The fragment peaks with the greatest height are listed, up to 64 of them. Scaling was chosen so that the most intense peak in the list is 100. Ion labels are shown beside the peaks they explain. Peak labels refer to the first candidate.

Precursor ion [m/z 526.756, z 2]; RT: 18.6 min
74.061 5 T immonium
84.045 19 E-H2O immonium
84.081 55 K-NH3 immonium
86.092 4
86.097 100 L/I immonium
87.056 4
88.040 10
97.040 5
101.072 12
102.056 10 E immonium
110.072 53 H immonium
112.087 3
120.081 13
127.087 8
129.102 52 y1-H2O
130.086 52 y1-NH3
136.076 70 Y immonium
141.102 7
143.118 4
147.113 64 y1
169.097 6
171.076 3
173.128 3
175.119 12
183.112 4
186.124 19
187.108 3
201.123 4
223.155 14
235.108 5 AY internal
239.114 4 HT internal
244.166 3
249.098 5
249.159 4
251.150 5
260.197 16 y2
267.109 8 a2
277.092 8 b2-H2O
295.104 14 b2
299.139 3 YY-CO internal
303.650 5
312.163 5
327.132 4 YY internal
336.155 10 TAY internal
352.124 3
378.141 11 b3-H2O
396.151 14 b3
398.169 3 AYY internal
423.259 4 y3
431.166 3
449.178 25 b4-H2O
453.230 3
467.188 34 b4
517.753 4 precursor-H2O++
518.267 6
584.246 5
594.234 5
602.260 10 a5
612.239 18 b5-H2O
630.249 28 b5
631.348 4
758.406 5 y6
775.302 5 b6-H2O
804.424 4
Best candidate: (+27.99)-EHTAYYIK [70%] / something else [30%]
Precursor neutral mass: 1051.497 Da

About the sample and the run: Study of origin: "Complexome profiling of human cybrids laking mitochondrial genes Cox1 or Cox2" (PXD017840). Biological source: Homo sapiens. Digest: trypsin. Fragmentation by HCD; spectra measured on Q Exactive.